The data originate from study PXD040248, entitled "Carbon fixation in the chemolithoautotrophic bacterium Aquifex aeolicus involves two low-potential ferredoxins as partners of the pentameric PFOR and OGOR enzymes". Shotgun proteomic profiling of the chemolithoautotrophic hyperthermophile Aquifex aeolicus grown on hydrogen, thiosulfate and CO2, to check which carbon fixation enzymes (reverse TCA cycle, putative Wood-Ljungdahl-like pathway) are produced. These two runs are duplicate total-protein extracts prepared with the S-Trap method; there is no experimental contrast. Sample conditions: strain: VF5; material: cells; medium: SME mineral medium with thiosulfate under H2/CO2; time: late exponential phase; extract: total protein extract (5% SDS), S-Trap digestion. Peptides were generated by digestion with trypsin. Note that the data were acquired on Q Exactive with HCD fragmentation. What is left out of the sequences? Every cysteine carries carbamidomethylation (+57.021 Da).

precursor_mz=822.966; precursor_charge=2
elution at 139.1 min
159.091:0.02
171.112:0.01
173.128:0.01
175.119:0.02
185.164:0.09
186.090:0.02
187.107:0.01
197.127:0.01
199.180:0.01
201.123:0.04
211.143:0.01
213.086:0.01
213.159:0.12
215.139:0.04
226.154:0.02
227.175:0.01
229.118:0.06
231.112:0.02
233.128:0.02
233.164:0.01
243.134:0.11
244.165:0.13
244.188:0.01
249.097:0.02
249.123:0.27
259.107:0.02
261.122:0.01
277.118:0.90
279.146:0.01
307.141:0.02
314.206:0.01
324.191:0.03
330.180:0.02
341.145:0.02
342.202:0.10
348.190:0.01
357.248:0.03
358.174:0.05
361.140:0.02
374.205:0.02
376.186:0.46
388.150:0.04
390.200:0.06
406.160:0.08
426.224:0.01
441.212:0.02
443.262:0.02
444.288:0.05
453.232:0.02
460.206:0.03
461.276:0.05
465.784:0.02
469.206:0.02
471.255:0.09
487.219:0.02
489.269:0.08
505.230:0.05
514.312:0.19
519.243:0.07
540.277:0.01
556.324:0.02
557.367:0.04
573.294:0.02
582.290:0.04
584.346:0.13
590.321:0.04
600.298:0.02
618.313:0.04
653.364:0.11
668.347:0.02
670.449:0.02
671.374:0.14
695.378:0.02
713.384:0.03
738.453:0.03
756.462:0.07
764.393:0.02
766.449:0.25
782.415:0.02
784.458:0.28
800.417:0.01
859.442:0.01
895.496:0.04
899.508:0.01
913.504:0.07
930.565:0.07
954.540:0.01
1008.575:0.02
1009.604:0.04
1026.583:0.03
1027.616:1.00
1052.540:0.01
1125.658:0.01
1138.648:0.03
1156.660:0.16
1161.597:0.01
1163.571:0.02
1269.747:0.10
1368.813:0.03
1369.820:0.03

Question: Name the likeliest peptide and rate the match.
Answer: FEVLEPPYLLSIPK - high, 99%

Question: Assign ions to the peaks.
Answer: 1027.616 = y9; 277.118 = b2; 376.186 = b3; 249.123 = a2; 514.312 = y9^2; 1156.660 = y10; 671.374 = int PPYLLS; 244.165 = y2; 584.346 = int PPYLL; 213.159 = int VL; 243.134 = int LE; 1269.747 = y11; 342.202 = int EVL; 471.255 = b4-H2O; 185.164 = int VL-CO; 489.269 = b4; 930.565 = y8; 229.118 = int EV; 461.276 = a4; 358.174 = b3-H2O; 557.367 = y5; 590.321 = a5; 1009.604 = y9-H2O; 215.139 = int LE-CO; 618.313 = b5; 201.123 = int LS; 324.191 = int EVL-H2O; 1138.648 = y10-H2O; 1369.820 = y12 isotope; 1368.813 = y12; 357.248 = y3; 233.128 = int PY-CO; 259.107 = b2-H2O; 600.298 = b5-H2O; 487.219 = int EPPY; 226.154 = y2-H2O; 670.449 = y6; 465.784 = y8^2; 374.205 = int PYL; 173.128 = int LS-CO; 227.175 = int LL; 199.180 = int LL-CO; 314.206 = int LLS; 261.122 = int PY; 348.190 = a3; 211.143 = int IP

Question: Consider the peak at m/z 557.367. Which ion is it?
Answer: m/z 557.367 represents y5, namely the last 5 residues (LSIPK), charge 1+.